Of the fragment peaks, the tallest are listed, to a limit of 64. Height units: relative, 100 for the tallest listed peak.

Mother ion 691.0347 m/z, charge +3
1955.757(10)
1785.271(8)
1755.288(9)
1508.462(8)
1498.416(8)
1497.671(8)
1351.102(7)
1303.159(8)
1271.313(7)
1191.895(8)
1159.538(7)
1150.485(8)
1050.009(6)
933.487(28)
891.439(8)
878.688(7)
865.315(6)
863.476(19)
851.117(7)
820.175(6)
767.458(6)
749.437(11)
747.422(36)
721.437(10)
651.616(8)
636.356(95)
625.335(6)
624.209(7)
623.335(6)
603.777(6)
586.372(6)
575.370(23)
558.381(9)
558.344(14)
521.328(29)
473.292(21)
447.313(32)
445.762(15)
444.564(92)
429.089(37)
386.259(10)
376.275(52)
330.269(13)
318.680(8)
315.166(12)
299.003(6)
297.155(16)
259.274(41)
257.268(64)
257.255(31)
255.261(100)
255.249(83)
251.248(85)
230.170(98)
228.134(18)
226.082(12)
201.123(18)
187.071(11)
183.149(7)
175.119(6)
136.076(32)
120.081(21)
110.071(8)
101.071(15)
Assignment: YK[+229.1629]DINQFGEGDQAK[+229.1629] 99%
Modifications: a TMT 6/10/11-plex tag on K2 and a TMT 6/10/11-plex tag on K14
Elemental formula: C86[13C]8H145N21[15N]2O29
Bond coverage: 9 of 13
Source protein: Vigilin (A0A3Q2GMX5)
Taxon: Cyprinodon variegatus
Residues the ladder does not order: Y1-K2, Q6-F7, G8-E9, G10-D11
Interpreted peaks: 376.275 is y1 | 447.313 is y2 | 575.370 is y3 | 747.422 is y5 | 933.487 is y7 | 521.328 is b2 | 636.356 is b3 | 318.680 is b3++ | 749.437 is b4 | 863.476 is b5 | 558.344 is y3-NH3 | 586.372 is int. K[+229.1629]DI | 101.071 is imm. Q | 120.081 is imm. F | 136.076 is imm. Y | 230.170 is cleaved tag

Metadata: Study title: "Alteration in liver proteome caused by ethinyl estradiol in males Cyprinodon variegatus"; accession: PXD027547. Organism of origin: Cyprinodon variegatus. Sample conditions: run type: fraction series; material: liver; sex: male; TMT mix: 5 ethinyl estradiol 100 ng/L pools and 5 solvent control (DMSO) pools; time: 7 days exposure. The proteins underwent trypsin digestion. Which instrument? LTQ Orbitrap Elite.